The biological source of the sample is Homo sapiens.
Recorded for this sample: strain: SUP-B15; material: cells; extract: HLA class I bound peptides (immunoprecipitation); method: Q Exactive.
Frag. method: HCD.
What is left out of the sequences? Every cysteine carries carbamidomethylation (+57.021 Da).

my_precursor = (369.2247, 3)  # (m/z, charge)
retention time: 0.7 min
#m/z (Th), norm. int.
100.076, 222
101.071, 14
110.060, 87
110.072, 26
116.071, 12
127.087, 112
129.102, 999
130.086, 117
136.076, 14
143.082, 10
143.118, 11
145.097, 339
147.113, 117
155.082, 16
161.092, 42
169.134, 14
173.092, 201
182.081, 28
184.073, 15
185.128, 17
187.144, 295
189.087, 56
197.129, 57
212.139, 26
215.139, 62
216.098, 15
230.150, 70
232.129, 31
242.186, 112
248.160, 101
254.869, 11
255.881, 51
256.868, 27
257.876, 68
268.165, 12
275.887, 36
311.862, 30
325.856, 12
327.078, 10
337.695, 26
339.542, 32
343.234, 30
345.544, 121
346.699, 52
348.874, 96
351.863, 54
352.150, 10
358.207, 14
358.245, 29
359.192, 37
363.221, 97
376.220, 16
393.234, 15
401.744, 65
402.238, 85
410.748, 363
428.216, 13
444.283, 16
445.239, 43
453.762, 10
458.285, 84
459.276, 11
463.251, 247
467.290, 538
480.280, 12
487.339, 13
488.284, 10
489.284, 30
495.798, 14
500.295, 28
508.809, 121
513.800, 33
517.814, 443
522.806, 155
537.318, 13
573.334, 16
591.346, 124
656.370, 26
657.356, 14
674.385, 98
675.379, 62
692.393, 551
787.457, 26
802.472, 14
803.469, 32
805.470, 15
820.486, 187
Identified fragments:
101.071 → imm. Q
116.071 → y2-NH3++
129.102 → y1-H2O
130.086 → y1-NH3
145.097 → a2
147.113 → y1
155.082 → b2-H2O
173.092 → b2
187.144 → TL-CO internal
197.129 → TL-H2O internal
215.139 → TL internal
216.098 → SQ internal
230.150 → y2-H2O
232.129 → y4++
242.186 → LK internal
248.160 → y2
268.165 → b3-H2O
311.862 → y8+++
337.695 → y6-H2O++
343.234 → TLK internal
345.544 → y9+++
346.699 → y6++
358.207 → y3-H2O
358.245 → KTK internal
359.192 → y3-NH3
363.221 → precursor-H2O+++
376.220 → y3
401.744 → y7-H2O++
402.238 → y7-NH3++
410.748 → y7++
444.283 → TLKT internal
445.239 → y4-H2O
458.285 → y8-H2O++
463.251 → y4
467.290 → y8++
480.280 → b9++
508.809 → y9-H2O++
517.814 → y9++
573.334 → y5-H2O
591.346 → y5
674.385 → y6-H2O
692.393 → y6
802.472 → y7-H2O
803.469 → y7-NH3
820.486 → y7
Best candidate: ATLKTKSQTK
Probability: 99%
Modifications: none; Molecular formula: C47H88N14O16; Calculated mass: 1104.6503 Da; Error: +1.8 ppm; Share of listed intensity explained: 79%; Taxon: Homo sapiens; Observed mass: 1104.652 Da